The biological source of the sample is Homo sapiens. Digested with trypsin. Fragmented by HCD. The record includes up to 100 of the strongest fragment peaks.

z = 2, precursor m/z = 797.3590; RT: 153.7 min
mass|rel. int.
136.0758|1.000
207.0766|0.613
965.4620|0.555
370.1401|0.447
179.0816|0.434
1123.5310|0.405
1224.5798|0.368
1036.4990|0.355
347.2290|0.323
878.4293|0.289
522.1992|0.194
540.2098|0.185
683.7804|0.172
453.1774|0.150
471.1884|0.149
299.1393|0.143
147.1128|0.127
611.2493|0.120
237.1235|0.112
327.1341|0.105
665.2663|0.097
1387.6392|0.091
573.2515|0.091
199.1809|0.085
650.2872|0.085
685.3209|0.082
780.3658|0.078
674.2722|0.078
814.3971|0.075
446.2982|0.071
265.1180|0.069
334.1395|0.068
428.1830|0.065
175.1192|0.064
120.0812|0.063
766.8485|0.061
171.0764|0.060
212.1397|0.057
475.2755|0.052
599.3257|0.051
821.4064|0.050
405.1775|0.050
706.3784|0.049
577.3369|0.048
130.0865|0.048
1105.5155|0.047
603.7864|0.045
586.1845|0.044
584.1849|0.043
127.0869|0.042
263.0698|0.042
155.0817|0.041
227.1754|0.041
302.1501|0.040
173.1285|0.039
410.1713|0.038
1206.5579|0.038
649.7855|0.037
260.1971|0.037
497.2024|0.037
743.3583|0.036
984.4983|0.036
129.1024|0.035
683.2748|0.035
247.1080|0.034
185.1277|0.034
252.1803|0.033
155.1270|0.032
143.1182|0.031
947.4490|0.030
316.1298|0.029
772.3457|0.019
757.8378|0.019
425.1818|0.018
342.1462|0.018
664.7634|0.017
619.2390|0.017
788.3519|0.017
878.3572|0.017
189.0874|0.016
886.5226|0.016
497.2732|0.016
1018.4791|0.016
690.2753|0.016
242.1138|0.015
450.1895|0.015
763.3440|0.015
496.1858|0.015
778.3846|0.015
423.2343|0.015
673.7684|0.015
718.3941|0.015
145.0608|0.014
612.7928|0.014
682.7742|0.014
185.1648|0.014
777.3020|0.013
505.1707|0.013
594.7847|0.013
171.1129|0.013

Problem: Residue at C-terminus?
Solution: Lysine, i.e. K.

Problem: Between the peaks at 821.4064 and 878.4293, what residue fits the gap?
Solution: The two peaks differ by 57.0229; this matches glycine (G), residue mass 57.0215.

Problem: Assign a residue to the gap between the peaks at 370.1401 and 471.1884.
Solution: Spacing 101.0483 -> threonine (T), residue mass 101.0477.

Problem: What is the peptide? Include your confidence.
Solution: (+43.01)-YYTSASGDEMVSLK
Posterior probability: 99%

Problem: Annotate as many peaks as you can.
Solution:
129.1024	y1-H2O
130.0865	y1-NH3
136.0758	immonium Y
145.0608	internal SG
147.1128	y1
171.0764	internal TS-H2O
179.0816	a1
189.0874	internal TS
207.0766	b1
237.1235	internal YT-CO
247.1080	internal YT-H2O
260.1971	y2
265.1180	internal YT
342.1462	a2
347.2290	y3
370.1401	b2
446.2982	y4
453.1774	b3-H2O
471.1884	b3
540.2098	b4-H2O
577.3369	y5
603.7864	y12-H2O(2+)
611.2493	b5-H2O
612.7928	y12(2+)
685.3209	y13-H2O(2+)
706.3784	y6
788.3519	prec-H2O(2+)
821.4064	y7
878.4293	y8
947.4490	y9-H2O
965.4620	y9
1018.4791	y10-H2O
1036.4990	y10
1105.5155	y11-H2O
1123.5310	y11
1206.5579	y12-H2O
1224.5798	y12
1387.6392	y13

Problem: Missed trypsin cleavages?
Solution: No missed cleavages.

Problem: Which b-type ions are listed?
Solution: b1, b2 and b3.

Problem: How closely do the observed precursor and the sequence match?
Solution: The calculated value is m/z 797.3587, and the resulting error is +0.4 ppm.

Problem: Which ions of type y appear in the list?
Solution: y1, y2, y3, y4, y5, y6, y7, y8, y9, y10, y11, y12 and y13.